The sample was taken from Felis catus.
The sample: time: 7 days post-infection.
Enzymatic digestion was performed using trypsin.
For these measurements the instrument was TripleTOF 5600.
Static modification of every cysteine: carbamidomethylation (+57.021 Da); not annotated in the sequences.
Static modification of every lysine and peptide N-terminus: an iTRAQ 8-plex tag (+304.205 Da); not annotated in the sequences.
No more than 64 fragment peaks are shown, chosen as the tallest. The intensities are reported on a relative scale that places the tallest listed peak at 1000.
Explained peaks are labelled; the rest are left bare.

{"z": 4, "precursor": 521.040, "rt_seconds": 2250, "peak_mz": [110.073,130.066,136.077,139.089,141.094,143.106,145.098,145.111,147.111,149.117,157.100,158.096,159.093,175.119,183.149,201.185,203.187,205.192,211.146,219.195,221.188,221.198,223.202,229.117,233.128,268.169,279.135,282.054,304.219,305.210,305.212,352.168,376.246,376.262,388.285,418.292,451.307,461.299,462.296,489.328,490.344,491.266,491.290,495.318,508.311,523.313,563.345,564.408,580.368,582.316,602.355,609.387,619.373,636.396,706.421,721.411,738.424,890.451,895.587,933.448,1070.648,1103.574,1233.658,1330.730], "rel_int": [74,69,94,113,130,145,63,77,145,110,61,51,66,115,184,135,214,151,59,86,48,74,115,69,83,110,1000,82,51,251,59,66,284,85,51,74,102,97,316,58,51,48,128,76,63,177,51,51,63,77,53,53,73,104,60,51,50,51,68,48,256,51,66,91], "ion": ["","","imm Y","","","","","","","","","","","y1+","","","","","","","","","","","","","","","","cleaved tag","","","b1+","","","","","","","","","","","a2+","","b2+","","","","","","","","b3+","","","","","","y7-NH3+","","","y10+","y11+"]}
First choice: AFIDPLGLPDRPFYR (probable, 90%)
Monoisotopic mass: 2080.1413 Da
Share of listed intensity explained: 18%
Bonds covered: 6 of 14
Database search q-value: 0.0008
Measured neutral mass: 2080.131 Da